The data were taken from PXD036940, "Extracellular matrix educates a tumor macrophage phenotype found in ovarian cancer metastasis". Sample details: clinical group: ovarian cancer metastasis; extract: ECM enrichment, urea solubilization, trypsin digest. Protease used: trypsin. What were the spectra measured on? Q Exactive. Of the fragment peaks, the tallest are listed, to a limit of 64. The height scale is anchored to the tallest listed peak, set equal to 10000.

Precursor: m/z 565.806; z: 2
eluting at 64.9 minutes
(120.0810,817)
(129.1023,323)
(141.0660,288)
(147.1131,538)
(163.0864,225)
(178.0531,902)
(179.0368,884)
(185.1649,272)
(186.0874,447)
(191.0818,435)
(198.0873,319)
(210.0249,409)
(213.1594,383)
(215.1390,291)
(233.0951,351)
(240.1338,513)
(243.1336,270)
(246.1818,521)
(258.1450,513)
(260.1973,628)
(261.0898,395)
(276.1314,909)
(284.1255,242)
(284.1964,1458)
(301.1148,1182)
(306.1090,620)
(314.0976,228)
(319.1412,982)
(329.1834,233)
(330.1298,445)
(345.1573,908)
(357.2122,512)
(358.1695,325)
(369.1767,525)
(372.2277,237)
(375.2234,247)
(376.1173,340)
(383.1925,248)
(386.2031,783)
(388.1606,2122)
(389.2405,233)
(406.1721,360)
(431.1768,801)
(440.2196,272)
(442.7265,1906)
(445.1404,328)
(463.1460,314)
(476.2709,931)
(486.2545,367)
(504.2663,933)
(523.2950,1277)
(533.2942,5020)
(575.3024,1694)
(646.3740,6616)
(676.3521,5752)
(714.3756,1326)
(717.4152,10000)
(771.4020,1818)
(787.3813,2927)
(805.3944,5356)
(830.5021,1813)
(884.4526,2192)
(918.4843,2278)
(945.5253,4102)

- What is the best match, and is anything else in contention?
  {"GGADLALGSIEK": "confident, 99%"}

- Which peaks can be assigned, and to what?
  147.1131 y1, 389.2405 y3, 476.2709 y4, 533.2942 y5, 646.3740 y6, 717.4152 y7, 830.5021 y8, 945.5253 y9, 186.0874 b3, 301.1148 b4, 129.1023 y1-H2O, 258.1450 y2-H2O, 329.1834 internal-ALGS

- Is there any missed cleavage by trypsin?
  None.

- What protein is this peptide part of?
  Perilipin-1 (PLIN1, O60240), residues 175 to 186.